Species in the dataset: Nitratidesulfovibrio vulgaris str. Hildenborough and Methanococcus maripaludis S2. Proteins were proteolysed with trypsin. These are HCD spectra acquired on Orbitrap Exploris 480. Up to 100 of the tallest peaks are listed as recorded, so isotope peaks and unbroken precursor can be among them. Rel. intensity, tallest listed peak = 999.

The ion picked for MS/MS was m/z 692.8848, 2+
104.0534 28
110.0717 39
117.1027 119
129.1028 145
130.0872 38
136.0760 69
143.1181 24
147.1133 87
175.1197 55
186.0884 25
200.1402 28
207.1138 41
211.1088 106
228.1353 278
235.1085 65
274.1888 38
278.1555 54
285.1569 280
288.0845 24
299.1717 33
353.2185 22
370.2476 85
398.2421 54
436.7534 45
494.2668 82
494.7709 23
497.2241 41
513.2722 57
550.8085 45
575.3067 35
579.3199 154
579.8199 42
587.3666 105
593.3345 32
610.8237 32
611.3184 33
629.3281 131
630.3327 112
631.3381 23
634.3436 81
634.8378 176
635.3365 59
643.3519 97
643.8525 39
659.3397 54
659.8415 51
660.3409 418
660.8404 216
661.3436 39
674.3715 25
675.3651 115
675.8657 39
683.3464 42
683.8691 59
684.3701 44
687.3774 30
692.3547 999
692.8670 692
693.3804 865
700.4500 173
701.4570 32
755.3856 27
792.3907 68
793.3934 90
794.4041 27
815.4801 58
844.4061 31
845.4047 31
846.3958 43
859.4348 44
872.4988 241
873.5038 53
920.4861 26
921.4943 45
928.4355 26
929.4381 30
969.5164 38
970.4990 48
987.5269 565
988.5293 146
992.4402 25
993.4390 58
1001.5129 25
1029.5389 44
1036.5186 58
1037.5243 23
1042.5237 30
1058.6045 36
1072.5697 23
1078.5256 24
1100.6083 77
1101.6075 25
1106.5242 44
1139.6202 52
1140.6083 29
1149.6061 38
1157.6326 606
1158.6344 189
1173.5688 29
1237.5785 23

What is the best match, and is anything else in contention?
VQGLN[Deamidated]GDIGNLRK
Confidence: secure, 99%

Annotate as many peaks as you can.
1157.63 y11, 987.53 y9, 285.16 b3, 228.14 b2, 872.50 y8, 1158.63 y11 M+1, 634.84 y12-NH3 2+, 700.45 y6, 579.32 y11 2+, 988.53 y9 M+1, 129.10 y1-H2O, 211.11 b2-NH3, 587.37 y5, 643.35 y12 2+, 147.11 y1, 370.25 a4, 494.27 y9 2+, 634.34 y12-H2O 2+, 1100.61 y10, 635.34 y12-NH3 2+ M+1, 815.48 y7, 513.27 b5, 398.24 b4, 873.50 y8 M+1, 1139.62 y11-H2O, 970.50 y9-NH3, 436.75 y8 2+, 550.81 y10 2+, 579.82 y11 2+ M+1, 643.85 y12 2+ M+1, 130.09 y1-NH3, 969.52 y9-H2O, 299.17 int. QGL, 611.32 b12-NH3 2+, 610.82 b12-H2O 2+, 701.46 y6 M+1, 1140.61 y11-NH3, 200.14 a2, 186.09 int. QG, 1101.61 y10 M+1, 288.08 int. N[Deamidated]GD, 494.77 y9 2+ M+1

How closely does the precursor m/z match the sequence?
m/z calculated: 692.8808. Resulting error: +5.8 ppm.